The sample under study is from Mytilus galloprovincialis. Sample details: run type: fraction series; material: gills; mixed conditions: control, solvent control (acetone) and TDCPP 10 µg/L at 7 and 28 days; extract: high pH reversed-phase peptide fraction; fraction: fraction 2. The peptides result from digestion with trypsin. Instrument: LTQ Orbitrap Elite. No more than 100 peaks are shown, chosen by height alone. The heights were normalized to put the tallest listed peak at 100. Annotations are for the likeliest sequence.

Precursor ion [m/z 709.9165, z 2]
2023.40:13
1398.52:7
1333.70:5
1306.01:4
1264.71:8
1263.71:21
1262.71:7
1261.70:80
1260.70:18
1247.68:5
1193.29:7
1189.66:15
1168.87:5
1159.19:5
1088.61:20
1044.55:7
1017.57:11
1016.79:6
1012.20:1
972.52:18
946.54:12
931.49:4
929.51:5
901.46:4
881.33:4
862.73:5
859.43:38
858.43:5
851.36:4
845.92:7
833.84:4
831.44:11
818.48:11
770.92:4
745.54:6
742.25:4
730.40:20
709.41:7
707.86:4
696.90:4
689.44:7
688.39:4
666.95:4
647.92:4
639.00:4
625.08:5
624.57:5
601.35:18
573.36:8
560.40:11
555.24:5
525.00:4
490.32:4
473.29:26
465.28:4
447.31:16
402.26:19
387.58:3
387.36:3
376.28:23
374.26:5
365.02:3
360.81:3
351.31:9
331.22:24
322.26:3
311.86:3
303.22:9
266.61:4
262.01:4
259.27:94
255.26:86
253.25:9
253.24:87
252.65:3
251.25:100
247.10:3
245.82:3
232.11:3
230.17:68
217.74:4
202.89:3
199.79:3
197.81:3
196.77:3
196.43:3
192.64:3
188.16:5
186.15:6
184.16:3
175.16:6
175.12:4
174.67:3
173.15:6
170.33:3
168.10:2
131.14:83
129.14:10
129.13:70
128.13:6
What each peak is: 128.13 reporter ion, 129.13 reporter ion, 129.14 reporter ion, 131.14 reporter ion, 230.17 cleaved tag, 303.22 a1, 331.22 b1, 374.26 a2, 376.28 y1, 402.26 b2, 447.31 y2, 473.29 b3, 560.40 y3, 573.36 a4, 601.35 b4, 689.44 y4, 730.40 b5, 818.48 y5, 831.44 a6, 859.43 b6, 929.51 y6-NH3, 946.54 y6, 972.52 b7, 1017.57 y7, 1088.61 y8
Possible sequences: {"[+229.1629]-TAAQEELAK[+229.1629]": "99%"}
PTMs: a TMT 6/10/11-plex tag on the N-terminus and a TMT 6/10/11-plex tag on K9
Formula: C56[13C]8H109N13[15N]2O20
Calculated monoisotopic mass: 1417.8182 Da
Matched intensity: 41%
Cleavages seen: 8 of 8
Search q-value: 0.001
Neutral mass: 1417.818 Da
Order not shown by the fragments: none